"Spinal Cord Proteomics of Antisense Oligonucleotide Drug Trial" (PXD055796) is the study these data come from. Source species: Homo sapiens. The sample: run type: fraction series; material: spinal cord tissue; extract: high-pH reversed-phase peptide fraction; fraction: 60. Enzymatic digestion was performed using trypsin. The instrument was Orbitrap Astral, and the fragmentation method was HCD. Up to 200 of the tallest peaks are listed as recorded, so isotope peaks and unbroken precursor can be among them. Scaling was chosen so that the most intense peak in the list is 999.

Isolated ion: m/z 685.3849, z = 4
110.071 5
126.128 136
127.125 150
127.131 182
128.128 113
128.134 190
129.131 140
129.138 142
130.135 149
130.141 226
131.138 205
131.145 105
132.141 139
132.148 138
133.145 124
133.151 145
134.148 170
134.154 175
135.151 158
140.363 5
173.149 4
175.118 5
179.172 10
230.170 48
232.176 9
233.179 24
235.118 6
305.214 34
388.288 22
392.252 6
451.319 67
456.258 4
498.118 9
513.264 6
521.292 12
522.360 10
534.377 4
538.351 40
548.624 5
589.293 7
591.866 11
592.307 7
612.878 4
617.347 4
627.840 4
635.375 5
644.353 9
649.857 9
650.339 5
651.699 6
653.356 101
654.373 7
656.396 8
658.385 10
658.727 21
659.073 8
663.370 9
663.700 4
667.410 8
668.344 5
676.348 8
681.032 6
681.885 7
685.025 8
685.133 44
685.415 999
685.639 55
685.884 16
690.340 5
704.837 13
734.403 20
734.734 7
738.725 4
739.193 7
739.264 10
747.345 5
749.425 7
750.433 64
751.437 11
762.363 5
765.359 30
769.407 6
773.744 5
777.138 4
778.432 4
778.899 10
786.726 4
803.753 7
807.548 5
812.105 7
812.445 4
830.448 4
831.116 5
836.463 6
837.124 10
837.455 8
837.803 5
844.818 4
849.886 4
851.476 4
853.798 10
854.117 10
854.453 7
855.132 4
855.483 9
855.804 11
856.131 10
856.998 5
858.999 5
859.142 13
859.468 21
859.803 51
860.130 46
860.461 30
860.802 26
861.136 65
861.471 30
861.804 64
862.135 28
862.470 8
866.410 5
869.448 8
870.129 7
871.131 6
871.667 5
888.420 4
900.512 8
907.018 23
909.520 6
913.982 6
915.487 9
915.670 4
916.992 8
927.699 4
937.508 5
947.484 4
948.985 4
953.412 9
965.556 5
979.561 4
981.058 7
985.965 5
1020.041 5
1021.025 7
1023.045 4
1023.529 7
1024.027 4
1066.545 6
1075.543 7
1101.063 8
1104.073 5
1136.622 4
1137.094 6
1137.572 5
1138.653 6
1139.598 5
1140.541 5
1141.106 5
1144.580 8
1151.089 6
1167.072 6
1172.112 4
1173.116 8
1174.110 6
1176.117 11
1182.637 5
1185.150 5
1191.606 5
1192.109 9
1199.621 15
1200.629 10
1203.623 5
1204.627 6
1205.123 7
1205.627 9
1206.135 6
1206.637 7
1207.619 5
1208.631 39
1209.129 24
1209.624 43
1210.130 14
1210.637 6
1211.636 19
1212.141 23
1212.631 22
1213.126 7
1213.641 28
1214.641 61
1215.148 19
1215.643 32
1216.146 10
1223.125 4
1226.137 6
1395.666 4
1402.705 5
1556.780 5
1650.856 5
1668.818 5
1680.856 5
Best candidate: (+304.21)-SEEN(+0.98)TK(+304.21)EEK(+304.21)PDSK(+304.21) - 99%
Modified residues: a TMTpro tag on the N-terminus, deamidation on N4, a TMTpro tag on K6, a TMTpro tag on K9 and a TMTpro tag on K13 | Formula: C93[13C]28H200N20[15N]8O41 | Monoisotopic mass: 2737.5128 Da | Error: -0.8 ppm | Matched intensity: 52% | Backbone bonds with an ion: 11 of 12 | Observed mass: 2737.510 Da
Peaks accounted for: 126.128 reporter, 127.125 reporter, 127.131 reporter, 128.128 reporter, 128.134 reporter, 129.131 reporter, 129.138 reporter, 130.135 reporter, 130.141 reporter, 131.138 reporter, 131.145 reporter, 132.141 reporter, 132.148 reporter, 133.145 reporter, 133.151 reporter, 134.148 reporter, 134.154 reporter, 135.151 reporter, 305.214 whole tag, 392.252 b1, 451.319 y1, 521.292 b2, 538.351 y2, 591.866 y5++, 635.375 y3-H2O, 649.857 b6++, 650.339 b3, 656.396 y6++, 658.727 y9+++, 734.403 b11+++, 734.734 b11+++ M+1, 747.345 b4-H2O, 750.433 y4, 751.437 y4 M+1, 765.359 b4, 778.432 internal-EN(+0.98)TK(+304.21), 778.899 b8++, 866.410 b5, 1556.780 b8